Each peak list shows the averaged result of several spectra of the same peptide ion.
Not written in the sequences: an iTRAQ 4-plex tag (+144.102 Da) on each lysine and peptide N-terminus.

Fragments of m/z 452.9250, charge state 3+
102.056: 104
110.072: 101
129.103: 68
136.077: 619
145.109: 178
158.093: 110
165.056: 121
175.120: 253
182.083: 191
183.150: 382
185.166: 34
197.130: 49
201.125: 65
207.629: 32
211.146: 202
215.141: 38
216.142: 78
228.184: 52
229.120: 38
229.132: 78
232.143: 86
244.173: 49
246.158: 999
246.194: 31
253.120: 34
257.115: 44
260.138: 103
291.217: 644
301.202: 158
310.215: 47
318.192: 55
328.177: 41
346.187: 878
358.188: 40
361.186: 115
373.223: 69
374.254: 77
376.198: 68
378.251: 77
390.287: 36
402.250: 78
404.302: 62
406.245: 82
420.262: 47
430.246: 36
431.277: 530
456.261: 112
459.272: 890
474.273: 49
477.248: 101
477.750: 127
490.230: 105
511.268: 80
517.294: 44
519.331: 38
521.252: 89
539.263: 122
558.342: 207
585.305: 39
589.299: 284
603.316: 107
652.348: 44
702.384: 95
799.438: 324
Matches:
  SNIVPIVEDAR (very strong, 99%)
Elemental formula: C56[13C]3H101N16[15N]O19
Theoretical neutral mass: 1355.7531 Da
Matched intensity: 60%
Order not fixed by the main ion series: none
Assigned peaks: 102.06 is imm(E), 145.11 is intact tag, 158.09 is y(1)-NH3, 175.12 is y(1), 183.15 is int(PI-CO), 197.13 is int(VP), 201.13 is int(VE-CO), 211.15 is int(PI), 229.12 is int(VE), 229.13 is y(2)-NH3, 232.14 is b(1), 246.16 is y(2), 310.22 is int(IVP), 318.19 is a(2), 328.18 is b(2)-H2O, 346.19 is b(2), 361.19 is y(3), 431.28 is a(3), 459.27 is b(3), 490.23 is y(4), 558.34 is b(4), 589.30 is y(5), 702.38 is y(6), 799.44 is y(7)

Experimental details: In terms of species, the sample is from Plasmodium falciparum. Fragmentation technique: HCD.